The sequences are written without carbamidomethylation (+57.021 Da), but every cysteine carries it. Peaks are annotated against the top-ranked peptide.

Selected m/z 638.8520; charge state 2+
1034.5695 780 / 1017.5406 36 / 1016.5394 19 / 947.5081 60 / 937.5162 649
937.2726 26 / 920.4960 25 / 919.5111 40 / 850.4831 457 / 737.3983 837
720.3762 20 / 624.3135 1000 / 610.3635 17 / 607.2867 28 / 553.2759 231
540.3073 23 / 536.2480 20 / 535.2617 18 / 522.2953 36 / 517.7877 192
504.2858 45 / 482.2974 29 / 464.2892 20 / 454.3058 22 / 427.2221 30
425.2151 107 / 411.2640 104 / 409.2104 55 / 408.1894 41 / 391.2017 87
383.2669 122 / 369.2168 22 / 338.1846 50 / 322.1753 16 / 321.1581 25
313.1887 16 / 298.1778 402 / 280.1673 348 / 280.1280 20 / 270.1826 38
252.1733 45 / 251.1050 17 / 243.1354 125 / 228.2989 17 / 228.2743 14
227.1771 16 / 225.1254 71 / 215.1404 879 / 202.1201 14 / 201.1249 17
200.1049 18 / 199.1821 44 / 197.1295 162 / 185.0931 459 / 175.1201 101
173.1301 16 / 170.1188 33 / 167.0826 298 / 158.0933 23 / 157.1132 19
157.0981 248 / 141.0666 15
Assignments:
* 175.1201 = y1 +R
* 338.1846 = y2 +Y
* 425.2151 = y3 +S
* 553.2759 = y4 +Q
* 624.3135 = y5 +A
* 737.3983 = y6 +I
* 850.4831 = y7 +L
* 937.5162 = y8 +S
* 1034.5695 = y9 +P
* 517.7877 = y9^2+
* 243.1354 = b2 +EL
* 427.2221 = b4 +PS
* 540.3073 = b5 +L
* 158.0933 = y1-NH3
* 321.1581 = y2-NH3
* 408.1894 = y3-NH3
* 535.2617 = y4-H2O
* 536.2480 = y4-NH3
* 607.2867 = y5-NH3
* 720.3762 = y6-NH3
* 919.5111 = y8-H2O
* 920.4960 = y8-NH3
* 1017.5406 = y9-NH3
* 225.1254 = b2-H2O
* 322.1753 = b3-H2O
* 409.2104 = b4-H2O
* 522.2953 = b5-H2O
* 215.1404 = a2
* 157.0981 = int(PS-CO)
* 167.0826 = int(PS-H2O)
* 173.1301 = int(SL-CO)
* 185.0931 = int(PS)
* 199.1821 = int(LI-CO)
* 200.1049 = int(AQ)
* 201.1249 = int(SL)
* 227.1771 = int(LI)
* 251.1050 = int(SY)
* 280.1673 = int(LPS-H2O)
* 298.1778 = int(LPS)
* 313.1887 = int(IAQ)
* 411.2640 = int(LPSL)
* 482.2974 = int(PSLIA)
* 610.3635 = int(PSLIAQ)
Best match: ELPSLIAQSYR - secure
Modified residues: none; Molecular formula: C57H93N15O18; Matched intensity: 91%; Cleavages seen: 9 of 10; Observed mass: 1275.689 Da

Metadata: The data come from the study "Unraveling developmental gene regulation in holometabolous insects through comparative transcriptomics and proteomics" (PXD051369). Sample species: Bombyx mori. Conditions of this sample: material: whole animal; time: egg, freshly laid (white); stage: egg. Cleavage enzyme: trypsin. The fragmentation method was HCD, and the measurements were made on Orbitrap Exploris 480.